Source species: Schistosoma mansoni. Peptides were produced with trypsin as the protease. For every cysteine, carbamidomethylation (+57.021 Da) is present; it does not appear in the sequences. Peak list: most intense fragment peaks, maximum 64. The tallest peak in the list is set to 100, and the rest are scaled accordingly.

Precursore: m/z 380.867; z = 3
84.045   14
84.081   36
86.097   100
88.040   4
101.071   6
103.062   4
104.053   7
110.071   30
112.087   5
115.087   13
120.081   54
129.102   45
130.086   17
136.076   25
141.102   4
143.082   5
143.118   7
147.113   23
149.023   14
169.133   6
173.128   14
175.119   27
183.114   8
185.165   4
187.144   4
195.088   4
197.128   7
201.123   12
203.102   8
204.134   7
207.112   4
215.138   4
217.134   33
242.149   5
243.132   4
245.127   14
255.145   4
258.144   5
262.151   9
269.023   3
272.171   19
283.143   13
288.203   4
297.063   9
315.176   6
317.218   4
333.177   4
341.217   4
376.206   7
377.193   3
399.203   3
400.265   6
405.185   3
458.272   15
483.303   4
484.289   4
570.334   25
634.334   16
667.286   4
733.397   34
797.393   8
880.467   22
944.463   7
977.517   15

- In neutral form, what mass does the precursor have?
  Subtract 1.00728 from the m/z and multiply the result by 3: 1139.579 Da.

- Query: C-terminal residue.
  Arginine (R)

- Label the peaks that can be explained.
  immonium F	120.081
immonium K-NH3	84.081
y6-CH4SO	733.397
y1	175.119
immonium Y	136.076
y5-CH4SO	570.334
y7-CH4SO	880.467
y2	272.171
y5	634.334
y8-CH4SO	977.517
y6	797.393
b2	197.128
immonium M	104.053
y7	944.463
y3	400.265
a2	169.133
immonium R-NH3	112.087
y4-CH4SO	483.303
y2-NH3	255.145
y6^2	399.203

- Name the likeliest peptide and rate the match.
  VPFYSM[+15.9949]KPR, 99%

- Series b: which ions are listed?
  b2.

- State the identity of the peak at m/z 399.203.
  You are looking at y6^2 at m/z 399.203, which corresponds to the last 6 residues (YSMKPR), charge 2+.

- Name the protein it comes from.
  NADH dehydrogenase [ubiquinone] 1 beta subcomplex subunit 2, mitochondrial (A0A5K4FDZ4), residues 28 to 36.